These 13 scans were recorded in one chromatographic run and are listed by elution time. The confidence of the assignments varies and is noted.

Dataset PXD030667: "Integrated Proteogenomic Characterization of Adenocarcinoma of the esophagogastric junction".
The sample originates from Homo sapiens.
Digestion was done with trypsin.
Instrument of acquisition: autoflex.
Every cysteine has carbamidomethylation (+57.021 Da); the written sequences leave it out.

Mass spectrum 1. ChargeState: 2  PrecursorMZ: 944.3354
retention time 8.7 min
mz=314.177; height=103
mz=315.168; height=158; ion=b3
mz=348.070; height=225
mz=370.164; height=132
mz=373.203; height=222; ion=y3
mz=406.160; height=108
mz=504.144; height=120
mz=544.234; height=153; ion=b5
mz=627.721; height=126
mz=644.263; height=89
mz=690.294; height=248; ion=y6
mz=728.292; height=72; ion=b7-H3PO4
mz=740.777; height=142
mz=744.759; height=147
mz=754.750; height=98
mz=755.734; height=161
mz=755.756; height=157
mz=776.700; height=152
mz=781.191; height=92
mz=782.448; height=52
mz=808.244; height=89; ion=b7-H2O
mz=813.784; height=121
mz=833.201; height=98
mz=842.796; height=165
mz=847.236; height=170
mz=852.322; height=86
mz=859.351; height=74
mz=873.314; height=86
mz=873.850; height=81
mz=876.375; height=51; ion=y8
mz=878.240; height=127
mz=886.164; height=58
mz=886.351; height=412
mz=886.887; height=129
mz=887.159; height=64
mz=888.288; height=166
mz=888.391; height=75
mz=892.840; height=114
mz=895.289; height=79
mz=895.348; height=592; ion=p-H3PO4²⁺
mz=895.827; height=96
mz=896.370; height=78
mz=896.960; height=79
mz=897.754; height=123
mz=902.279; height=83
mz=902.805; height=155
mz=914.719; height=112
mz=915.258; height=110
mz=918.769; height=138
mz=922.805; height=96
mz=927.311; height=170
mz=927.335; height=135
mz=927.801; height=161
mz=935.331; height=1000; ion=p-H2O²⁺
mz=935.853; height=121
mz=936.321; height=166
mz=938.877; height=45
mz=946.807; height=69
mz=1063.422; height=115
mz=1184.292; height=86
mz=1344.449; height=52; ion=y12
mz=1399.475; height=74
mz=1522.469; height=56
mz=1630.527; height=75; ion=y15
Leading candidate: EKGNDS[Phospho]DGEGESDDPEK
Confidence: more likely than not, 65%
Also possible: anything else, less likely, 35%
Measured neutral mass: 1886.656 Da

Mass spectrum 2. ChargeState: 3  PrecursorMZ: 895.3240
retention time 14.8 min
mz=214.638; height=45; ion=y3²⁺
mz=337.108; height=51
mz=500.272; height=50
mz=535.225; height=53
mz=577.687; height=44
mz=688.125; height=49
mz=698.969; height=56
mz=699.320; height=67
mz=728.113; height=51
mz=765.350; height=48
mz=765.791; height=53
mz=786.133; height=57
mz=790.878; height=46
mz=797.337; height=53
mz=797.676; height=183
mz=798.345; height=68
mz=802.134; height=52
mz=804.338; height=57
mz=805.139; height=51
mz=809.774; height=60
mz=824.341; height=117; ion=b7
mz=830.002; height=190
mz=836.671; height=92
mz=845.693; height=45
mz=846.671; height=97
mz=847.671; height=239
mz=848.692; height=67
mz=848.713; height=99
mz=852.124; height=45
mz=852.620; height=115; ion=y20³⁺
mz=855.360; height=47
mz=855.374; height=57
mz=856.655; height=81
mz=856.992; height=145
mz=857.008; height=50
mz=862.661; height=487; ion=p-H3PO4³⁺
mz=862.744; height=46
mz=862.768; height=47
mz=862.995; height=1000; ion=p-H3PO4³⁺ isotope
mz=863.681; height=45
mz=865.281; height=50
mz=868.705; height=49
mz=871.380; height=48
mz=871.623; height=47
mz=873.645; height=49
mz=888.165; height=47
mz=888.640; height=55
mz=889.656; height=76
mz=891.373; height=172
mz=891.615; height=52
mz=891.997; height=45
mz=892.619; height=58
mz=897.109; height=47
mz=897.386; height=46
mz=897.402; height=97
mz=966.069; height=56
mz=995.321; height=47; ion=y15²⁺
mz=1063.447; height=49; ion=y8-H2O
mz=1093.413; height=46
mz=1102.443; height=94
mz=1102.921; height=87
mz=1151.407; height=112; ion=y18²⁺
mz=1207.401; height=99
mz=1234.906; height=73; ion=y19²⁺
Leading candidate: KSS[Phospho]PSKENESS[Phospho]DS[Phospho]EEEVS[Phospho]RPR
Confidence: less likely, 10%
Also possible: KSS[Phospho]PSKENES[Phospho]S[Phospho]DSEEEVS[Phospho]RPR, less likely, 5%; KSS[Phospho]PSKENES[Phospho]SDS[Phospho]EEEVS[Phospho]RPR, less likely, 5%; KSS[Phospho]PSKENES[Phospho]S[Phospho]DS[Phospho]EEEVSRPR, less likely, 5%; anything else, more likely than not, 75%
Measured neutral mass: 2682.950 Da

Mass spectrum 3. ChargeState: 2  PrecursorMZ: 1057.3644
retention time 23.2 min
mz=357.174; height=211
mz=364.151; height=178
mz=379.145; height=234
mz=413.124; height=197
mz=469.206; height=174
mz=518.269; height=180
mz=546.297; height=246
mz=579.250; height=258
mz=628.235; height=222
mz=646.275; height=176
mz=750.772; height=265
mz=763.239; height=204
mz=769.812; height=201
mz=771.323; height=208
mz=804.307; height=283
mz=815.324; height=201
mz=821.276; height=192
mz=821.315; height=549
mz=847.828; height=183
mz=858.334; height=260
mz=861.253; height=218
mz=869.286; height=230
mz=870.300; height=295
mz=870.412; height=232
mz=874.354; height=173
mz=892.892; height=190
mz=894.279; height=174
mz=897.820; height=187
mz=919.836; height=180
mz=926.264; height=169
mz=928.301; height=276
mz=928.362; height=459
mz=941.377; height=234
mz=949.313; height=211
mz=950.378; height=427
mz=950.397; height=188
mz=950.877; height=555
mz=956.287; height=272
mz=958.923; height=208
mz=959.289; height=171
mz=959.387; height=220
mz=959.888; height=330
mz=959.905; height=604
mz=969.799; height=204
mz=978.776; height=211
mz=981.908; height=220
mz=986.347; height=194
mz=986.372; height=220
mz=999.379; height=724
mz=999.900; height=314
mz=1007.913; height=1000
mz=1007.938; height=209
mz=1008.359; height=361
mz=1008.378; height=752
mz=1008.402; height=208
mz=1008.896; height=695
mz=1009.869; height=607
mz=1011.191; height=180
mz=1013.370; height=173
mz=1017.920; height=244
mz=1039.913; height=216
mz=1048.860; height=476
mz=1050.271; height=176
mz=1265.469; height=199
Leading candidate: no reliable match
Measured neutral mass: 2112.714 Da

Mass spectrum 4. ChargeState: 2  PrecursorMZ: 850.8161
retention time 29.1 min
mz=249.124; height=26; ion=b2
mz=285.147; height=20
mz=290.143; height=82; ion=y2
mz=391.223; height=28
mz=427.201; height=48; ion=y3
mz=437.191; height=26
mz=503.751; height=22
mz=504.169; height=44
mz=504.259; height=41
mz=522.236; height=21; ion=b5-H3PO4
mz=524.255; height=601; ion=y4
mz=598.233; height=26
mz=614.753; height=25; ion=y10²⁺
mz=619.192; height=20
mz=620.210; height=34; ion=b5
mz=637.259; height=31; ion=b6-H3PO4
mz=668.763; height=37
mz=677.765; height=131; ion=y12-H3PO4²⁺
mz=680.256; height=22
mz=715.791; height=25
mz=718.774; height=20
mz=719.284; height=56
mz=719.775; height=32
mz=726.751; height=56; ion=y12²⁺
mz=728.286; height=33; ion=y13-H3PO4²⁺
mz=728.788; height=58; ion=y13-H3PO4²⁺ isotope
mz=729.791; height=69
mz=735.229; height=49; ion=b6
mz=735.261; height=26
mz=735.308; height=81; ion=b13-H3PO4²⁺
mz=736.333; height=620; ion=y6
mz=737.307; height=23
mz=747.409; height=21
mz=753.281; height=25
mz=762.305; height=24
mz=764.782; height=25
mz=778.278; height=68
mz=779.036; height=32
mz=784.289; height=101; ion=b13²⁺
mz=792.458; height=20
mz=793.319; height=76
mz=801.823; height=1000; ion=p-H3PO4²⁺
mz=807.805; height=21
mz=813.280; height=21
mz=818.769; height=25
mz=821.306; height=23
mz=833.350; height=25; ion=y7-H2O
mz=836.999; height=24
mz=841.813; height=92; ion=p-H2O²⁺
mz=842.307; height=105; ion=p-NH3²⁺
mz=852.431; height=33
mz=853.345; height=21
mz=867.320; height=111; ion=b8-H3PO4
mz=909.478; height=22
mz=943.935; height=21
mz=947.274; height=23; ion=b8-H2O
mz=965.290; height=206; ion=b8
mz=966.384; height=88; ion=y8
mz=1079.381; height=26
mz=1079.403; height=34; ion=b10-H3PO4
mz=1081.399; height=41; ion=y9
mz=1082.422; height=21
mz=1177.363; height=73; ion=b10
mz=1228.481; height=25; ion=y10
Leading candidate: FTGS[Phospho]FDDDPDPHRD
Confidence: almost certain, 99%
Also possible: none
Elemental formula: C69H94N19O30P; Measured neutral mass: 1699.618 Da; Stretches of unproven order: F1-T2, G3-S4, P9-D10

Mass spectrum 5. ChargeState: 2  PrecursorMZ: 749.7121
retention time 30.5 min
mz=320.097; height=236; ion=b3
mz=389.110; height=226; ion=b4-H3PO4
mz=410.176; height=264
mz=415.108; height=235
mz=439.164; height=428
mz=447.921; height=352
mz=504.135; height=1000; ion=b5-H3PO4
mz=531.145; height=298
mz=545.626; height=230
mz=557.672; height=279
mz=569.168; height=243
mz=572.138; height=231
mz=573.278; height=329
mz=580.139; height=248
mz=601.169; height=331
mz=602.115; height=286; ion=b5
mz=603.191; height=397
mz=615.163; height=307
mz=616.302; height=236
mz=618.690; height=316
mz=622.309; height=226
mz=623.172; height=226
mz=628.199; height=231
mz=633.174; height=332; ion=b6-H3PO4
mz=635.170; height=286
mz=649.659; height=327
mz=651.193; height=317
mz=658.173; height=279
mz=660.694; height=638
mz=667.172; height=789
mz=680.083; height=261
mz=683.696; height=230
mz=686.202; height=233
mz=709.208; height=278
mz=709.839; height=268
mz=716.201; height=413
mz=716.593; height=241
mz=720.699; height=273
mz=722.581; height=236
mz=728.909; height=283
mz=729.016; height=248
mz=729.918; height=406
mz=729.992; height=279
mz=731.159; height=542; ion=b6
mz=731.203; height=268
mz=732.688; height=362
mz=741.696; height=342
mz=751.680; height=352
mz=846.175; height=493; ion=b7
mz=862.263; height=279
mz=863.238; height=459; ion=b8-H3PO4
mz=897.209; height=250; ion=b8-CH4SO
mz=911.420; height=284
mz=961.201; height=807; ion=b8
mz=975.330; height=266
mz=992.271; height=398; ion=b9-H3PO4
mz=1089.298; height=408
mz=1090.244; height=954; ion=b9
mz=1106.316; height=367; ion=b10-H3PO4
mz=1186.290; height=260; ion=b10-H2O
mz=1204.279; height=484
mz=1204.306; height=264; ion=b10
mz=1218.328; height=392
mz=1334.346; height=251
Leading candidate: GDM[Oxidation]S[Phospho]DEDDENEF
Confidence: almost certain, 99%
Also possible: none
Elemental formula: C54H76N13O33PS; Measured neutral mass: 1497.410 Da; Stretches of unproven order: G1-M3, S4-D5, E11-F12

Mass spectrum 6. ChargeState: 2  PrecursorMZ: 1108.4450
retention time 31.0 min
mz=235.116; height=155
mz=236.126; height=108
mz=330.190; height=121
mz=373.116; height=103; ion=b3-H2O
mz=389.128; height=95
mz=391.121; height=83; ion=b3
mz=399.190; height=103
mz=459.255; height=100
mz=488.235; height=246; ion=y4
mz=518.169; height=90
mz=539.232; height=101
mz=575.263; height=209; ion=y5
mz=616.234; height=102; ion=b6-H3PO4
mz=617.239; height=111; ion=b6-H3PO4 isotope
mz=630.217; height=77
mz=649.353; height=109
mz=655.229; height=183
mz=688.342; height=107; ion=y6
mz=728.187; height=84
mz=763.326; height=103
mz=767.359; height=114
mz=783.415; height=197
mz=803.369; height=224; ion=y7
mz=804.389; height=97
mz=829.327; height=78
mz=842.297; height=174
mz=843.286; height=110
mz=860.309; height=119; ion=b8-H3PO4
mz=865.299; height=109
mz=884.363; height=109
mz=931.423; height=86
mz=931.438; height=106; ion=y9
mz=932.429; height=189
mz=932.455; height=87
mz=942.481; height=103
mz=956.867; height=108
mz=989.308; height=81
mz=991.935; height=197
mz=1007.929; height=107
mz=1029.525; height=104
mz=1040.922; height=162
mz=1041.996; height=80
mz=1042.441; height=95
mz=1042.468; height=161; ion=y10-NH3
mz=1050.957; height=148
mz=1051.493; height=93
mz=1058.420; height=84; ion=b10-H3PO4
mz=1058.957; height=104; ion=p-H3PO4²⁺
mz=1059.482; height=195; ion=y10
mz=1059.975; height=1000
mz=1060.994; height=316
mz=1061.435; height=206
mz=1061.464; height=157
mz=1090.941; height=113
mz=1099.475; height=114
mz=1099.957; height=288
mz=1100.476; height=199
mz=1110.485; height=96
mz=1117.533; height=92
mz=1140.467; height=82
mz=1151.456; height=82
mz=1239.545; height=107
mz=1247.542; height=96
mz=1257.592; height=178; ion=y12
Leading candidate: ETCVS[Phospho]GEDPTQGADLSPDEK via the M+1 peak
Confidence: highly likely, 85%
Also possible: anything else, less likely, 15%
Elemental formula: C85H136N23O42PS; Measured neutral mass: 2214.875 Da (M+1 peak); Stretches of unproven order: E1-C3, V4-D8, P9-T10, G12-A13, P17-K20

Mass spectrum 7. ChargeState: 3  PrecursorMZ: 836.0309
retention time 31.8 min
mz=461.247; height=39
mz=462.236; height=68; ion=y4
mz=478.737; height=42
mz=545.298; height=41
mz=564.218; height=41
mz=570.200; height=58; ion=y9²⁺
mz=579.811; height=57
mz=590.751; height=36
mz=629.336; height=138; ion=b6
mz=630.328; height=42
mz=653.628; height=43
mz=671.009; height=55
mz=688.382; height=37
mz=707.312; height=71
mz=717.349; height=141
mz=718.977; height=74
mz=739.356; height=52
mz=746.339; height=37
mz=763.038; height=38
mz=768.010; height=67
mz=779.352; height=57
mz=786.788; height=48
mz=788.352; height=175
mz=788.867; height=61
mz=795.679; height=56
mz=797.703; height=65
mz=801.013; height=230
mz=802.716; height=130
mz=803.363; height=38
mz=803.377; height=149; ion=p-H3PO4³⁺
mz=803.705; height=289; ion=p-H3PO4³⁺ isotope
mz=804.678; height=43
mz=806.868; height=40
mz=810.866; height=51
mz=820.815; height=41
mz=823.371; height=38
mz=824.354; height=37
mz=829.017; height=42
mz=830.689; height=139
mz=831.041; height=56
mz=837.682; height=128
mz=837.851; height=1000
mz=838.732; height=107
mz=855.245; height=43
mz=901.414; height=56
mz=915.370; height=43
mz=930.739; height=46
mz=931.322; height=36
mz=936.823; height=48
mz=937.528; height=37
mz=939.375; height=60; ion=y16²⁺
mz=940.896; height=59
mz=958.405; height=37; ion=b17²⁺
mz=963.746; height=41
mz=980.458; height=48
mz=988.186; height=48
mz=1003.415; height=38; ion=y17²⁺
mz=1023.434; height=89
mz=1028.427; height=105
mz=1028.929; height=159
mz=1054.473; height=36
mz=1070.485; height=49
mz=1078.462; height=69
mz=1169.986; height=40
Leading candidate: PAFGQKPPLSTENS[Phospho]HEDESPMK
Confidence: about even, 45%
Also possible: PAFGQKPPLS[Phospho]TENSHEDESPMK, less likely, 5%; PAFGQKPPLSTENSHEDES[Phospho]PMK, less likely, 5%; anything else, about even, 45%
Measured neutral mass: 2505.071 Da

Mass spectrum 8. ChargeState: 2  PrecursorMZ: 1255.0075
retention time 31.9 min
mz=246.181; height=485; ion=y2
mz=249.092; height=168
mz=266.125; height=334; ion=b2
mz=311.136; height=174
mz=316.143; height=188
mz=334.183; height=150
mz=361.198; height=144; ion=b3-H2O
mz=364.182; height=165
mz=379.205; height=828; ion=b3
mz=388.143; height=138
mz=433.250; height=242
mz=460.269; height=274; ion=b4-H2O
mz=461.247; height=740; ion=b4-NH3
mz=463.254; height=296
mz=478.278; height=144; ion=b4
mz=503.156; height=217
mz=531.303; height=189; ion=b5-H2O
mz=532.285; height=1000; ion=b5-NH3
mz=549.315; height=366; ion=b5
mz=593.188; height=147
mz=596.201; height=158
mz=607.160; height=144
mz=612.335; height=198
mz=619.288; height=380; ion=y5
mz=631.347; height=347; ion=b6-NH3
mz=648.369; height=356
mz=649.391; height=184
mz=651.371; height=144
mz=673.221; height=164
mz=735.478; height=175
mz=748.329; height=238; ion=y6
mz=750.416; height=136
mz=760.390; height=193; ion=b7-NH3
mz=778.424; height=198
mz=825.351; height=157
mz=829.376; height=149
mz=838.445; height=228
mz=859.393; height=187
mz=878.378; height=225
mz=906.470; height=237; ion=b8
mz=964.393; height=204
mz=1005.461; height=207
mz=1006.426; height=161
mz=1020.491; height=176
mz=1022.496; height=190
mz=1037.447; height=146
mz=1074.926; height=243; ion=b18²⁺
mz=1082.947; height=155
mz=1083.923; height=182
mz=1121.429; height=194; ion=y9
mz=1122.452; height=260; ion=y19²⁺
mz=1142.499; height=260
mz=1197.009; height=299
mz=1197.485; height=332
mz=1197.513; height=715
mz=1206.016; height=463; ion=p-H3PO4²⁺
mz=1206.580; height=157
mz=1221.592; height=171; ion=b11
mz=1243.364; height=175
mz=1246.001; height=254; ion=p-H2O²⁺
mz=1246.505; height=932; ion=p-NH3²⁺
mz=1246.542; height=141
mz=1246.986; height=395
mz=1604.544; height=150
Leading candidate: QHLVAVEEDAES[Phospho]EDEEEEDVK
Confidence: almost certain, 99%
Also possible: none
Elemental formula: C99H154N25O49P; Measured neutral mass: 2508.000 Da; Stretches of unproven order: Q1-H2, V6-E8, D9-E11, E13-E15, V20-K21

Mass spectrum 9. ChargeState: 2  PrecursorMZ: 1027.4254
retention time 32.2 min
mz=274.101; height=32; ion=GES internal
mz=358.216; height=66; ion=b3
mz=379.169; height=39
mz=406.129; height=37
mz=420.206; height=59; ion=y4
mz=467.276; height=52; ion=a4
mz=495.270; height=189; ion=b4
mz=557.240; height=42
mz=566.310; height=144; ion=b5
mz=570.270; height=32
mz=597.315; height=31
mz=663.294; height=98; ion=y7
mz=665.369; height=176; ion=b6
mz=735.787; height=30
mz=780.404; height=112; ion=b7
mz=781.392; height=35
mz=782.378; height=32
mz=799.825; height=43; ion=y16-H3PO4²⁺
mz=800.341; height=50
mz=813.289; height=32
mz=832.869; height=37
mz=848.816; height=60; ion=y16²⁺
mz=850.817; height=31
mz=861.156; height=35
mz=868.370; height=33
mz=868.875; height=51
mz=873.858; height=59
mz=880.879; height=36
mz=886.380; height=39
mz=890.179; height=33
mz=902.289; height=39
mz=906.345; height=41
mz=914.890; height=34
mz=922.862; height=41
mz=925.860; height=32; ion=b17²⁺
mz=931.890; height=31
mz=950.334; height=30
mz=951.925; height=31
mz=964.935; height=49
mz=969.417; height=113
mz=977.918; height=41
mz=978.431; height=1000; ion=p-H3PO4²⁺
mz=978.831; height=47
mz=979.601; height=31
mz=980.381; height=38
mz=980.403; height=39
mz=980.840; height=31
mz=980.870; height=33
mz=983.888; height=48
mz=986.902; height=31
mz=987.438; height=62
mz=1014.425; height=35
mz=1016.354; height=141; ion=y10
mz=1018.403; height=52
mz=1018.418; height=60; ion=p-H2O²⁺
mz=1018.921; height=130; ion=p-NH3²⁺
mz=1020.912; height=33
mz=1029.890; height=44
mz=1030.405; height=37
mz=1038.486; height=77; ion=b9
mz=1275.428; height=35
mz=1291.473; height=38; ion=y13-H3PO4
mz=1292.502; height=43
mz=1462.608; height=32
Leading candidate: PLFHAVDEEGES[Phospho]GGESEGK
Confidence: almost certain, 99%
Also possible: none
Elemental formula: C83H125N22O37P; Measured neutral mass: 2052.836 Da; Stretches of unproven order: P1-F3, G10-S12, G13-E15, S16-E17, G18-K19

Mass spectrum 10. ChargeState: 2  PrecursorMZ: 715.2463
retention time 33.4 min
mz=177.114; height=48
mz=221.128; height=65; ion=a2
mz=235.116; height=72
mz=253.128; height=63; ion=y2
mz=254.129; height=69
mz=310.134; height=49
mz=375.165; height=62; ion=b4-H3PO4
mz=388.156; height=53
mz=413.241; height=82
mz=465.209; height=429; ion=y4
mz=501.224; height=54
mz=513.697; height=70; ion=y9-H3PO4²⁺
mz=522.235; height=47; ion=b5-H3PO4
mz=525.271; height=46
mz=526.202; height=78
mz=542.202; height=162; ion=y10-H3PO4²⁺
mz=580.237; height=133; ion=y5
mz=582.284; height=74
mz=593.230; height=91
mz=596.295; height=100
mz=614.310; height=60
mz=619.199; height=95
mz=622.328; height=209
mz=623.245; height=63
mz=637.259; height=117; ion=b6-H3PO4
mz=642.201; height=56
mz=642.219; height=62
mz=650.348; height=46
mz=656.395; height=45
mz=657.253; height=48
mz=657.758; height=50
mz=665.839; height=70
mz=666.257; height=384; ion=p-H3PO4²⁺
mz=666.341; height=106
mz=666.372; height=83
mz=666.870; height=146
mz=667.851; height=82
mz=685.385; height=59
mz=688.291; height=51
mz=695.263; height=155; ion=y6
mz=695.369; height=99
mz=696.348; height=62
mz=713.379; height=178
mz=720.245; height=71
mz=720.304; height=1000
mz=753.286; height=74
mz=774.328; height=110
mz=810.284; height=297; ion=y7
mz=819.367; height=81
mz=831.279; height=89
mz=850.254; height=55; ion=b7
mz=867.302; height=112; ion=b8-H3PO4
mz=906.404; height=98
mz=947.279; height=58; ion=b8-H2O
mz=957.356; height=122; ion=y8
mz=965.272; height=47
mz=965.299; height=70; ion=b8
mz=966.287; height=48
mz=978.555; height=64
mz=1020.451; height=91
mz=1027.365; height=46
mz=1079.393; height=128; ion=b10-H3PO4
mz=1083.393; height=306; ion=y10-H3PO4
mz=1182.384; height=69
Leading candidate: FTGS[Phospho]FDDDPDPH
Confidence: almost certain, 98%
Also possible: none
Elemental formula: C59H77N14O26P; Measured neutral mass: 1428.478 Da; Stretches of unproven order: F1-S4, P9-D10, P11-H12

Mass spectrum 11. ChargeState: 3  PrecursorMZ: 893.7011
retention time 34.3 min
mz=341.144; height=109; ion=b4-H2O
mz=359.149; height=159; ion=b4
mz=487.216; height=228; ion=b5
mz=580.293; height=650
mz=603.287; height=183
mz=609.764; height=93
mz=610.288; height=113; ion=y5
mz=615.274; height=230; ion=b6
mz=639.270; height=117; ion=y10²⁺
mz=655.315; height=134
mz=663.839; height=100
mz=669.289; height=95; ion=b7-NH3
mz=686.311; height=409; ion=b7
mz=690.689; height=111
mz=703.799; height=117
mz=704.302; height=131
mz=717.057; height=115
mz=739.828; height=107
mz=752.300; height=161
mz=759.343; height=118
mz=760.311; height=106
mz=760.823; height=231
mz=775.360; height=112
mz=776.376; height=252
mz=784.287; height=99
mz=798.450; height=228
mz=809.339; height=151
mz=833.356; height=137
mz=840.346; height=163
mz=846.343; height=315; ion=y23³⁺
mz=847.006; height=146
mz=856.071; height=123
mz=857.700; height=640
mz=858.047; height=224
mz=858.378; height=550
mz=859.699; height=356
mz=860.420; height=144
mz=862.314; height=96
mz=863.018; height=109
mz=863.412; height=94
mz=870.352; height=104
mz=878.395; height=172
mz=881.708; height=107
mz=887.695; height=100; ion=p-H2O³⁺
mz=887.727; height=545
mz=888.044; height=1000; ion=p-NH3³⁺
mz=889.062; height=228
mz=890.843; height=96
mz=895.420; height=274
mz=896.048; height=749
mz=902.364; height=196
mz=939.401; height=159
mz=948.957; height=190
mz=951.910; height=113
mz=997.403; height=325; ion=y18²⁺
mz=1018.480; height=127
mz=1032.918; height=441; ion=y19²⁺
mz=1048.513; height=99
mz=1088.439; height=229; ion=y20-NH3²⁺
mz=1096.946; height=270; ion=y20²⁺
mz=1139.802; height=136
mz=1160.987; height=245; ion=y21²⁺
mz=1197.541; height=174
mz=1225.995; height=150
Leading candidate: AASEQQADTSGGDSPKDES[Phospho]KPPFSY
Confidence: less likely, 35%
Also possible: AASEQQADTSGGDS[Phospho]PKDESKPPFSY, less likely, 35%; AASEQQADTSGGDSPKDESKPPFSY[Phospho], less likely, 10%; anything else, less likely, 20%
Measured neutral mass: 2678.081 Da

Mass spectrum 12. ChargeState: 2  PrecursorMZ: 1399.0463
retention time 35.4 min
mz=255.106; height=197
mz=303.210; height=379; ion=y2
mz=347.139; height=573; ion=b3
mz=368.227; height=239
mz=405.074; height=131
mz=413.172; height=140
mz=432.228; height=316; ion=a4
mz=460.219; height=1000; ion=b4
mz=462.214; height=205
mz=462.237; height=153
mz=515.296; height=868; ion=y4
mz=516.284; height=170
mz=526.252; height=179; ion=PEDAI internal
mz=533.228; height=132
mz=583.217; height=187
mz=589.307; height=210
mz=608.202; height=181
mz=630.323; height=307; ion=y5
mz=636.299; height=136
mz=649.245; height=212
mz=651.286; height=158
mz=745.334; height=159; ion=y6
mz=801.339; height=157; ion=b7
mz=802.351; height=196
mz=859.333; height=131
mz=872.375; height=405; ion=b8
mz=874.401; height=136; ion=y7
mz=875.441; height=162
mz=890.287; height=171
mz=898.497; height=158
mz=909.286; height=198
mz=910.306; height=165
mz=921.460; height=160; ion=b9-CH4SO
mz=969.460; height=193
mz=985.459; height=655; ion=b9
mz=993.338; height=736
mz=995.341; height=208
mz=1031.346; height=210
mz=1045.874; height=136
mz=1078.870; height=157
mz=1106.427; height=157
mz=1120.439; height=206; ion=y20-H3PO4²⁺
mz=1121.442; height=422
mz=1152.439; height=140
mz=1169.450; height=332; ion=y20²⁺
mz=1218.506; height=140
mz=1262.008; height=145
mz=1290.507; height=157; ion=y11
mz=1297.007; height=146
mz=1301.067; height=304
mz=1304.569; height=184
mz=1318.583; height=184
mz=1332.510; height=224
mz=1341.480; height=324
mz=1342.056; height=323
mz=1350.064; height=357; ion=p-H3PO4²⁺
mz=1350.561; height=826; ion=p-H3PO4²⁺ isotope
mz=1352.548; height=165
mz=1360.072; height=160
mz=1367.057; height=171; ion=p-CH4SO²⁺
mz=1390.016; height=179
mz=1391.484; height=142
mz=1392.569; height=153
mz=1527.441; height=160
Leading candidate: M[Oxidation]QAIPEDAIPEES[Phospho]GDEDEDDPDKR
Confidence: highly likely, 90%
Also possible: none
Elemental formula: C109H170N29O53PS; Measured neutral mass: 2796.078 Da; Stretches of unproven order: M1-A3, P5-D7, P10-S13, G14-D17, P21-D22, K23-R24

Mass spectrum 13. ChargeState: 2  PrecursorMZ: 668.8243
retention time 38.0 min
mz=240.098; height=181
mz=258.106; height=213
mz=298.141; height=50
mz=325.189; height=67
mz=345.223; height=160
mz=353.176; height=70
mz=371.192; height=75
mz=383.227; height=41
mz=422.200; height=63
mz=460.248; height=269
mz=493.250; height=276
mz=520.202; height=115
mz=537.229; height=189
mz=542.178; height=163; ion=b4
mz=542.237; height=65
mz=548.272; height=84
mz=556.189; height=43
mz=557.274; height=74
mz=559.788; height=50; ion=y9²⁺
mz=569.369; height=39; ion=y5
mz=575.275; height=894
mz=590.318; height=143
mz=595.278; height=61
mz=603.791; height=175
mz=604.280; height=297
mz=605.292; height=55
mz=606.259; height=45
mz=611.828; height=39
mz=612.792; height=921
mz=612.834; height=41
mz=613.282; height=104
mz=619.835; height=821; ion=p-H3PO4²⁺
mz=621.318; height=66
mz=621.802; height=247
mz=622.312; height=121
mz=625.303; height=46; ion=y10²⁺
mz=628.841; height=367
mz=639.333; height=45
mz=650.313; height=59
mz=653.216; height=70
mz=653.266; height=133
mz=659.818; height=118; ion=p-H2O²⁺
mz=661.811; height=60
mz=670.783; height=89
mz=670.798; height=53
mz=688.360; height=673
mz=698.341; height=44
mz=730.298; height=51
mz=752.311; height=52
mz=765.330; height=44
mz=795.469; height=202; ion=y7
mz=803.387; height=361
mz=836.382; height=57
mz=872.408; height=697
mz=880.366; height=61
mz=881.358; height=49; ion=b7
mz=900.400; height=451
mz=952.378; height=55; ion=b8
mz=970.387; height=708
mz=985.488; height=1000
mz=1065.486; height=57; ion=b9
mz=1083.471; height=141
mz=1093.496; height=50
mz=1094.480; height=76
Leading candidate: SMRS[Phospho]PELALPR
Confidence: about even, 45%
Also possible: anything else, about even, 55%
Measured neutral mass: 1335.634 Da